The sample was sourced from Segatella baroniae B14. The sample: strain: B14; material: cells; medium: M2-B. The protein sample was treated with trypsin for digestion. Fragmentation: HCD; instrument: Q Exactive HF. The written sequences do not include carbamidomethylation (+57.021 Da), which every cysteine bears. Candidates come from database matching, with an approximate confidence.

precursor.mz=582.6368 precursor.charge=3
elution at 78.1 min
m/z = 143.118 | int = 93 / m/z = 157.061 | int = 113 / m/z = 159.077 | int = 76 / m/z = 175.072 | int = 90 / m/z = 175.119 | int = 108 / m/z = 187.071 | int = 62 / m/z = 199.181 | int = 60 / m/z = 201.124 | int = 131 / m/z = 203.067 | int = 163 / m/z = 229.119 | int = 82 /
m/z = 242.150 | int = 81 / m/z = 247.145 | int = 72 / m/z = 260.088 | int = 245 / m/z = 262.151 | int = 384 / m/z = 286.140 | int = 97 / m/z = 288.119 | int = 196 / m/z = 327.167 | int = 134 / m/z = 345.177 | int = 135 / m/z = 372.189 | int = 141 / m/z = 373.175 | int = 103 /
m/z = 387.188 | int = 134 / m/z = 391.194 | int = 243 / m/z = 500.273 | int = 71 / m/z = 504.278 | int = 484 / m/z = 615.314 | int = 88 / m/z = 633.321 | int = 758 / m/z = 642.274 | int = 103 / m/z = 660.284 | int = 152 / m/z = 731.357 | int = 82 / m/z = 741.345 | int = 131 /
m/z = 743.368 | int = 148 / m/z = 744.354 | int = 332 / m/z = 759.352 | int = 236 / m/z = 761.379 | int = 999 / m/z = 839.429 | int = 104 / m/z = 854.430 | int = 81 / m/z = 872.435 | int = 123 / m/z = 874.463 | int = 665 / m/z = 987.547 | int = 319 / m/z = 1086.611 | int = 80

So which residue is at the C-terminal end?
It is arginine (R).

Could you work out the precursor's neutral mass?
The neutral mass is 1744.889 Da, from (m/z − 1.00728) × 3.

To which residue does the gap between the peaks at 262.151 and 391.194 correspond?
A gap of 129.043 fits glutamate (E), residue mass 129.043.

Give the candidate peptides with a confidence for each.
SDGITGEVLLQELESR
Probability: 0.99

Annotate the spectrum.
159.077 is internal TG, 175.072 is a2, 175.119 is y1, 187.071 is internal GE, 201.124 is internal EV-CO, 203.067 is b2, 229.119 is internal EV, 242.150 is internal LQ, 260.088 is b3, 262.151 is y2, 286.140 is internal DGI, 288.119 is internal TGE, 345.177 is a4, 372.189 is y6-H2O^2+, 373.175 is b4, 387.188 is internal DGIT, 391.194 is y3, 504.278 is y4, 615.314 is y5-H2O, 633.321 is y5, 642.274 is b7-H2O, 660.284 is b7, 731.357 is a8, 741.345 is b8-H2O, 743.368 is y6-H2O, 744.354 is y6-NH3, 759.352 is b8, 761.379 is y6, 854.430 is b9-H2O, 872.435 is b9, 874.463 is y7, 987.547 is y8, 1086.611 is y9

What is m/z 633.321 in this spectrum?
m/z 633.321, ion y5, the last 5 residues (ELESR), charge 1+.

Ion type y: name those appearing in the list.
y1, y2, y3, y4, y5, y6, y7, y8 and y9.

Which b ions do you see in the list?
b2, b3, b4, b7, b8 and b9.